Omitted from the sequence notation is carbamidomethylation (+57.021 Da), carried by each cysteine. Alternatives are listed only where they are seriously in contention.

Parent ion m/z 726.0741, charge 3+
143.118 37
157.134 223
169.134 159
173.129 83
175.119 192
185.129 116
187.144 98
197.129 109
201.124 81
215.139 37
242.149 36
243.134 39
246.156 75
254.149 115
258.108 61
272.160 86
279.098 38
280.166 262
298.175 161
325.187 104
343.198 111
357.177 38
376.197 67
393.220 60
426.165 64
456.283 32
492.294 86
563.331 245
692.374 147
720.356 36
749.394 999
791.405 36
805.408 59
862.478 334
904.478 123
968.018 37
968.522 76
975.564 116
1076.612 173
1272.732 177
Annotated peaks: 175.119 -> y1 +R | 246.156 -> y2 +A | 393.220 -> y3 +F | 492.294 -> y4 +V | 563.331 -> y5 +A | 692.374 -> y6 +E | 749.394 -> y7 +G | 862.478 -> y8 +I | 975.564 -> y9 +L | 1076.612 -> y10 +T | 1272.732 -> y12 +PV | 185.129 -> b2 +AI | 272.160 -> b3 +S | 343.198 -> b4 +A | 456.283 -> b5 +L | 805.408 -> b8 +EYG | 904.478 -> b9 +V | 376.197 -> y3-NH3 | 254.149 -> b3-H2O | 325.187 -> b4-H2O | 157.134 -> a2 | 169.134 -> int(VP-CO) | 173.129 -> int(IS-CO) | 187.144 -> int(TL-CO) | 197.129 -> int(VP) | 201.124 -> int(IS) | 215.139 -> int(TL) | 243.134 -> int(LE) | 258.108 -> int(GEA) | 280.166 -> int(PVT-H2O) | 298.175 -> int(PVT) | 357.177 -> int(GEAV)
Top hit: AISALEYGVPVTLIGEAVFAR, high
Theoretical neutral mass: 2175.1940 Da; Mass error: +3.0 ppm; Explained intensity: 93%; Observed mass: 2175.200 Da; Order not fixed by the main ion series: A1-I2, E6-G8, P10-V11

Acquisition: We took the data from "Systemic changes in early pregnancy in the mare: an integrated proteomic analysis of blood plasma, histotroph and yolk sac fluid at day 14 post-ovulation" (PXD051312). Sample species: Equus caballus. Enzyme: trypsin. Method used for fragmentation: HCD.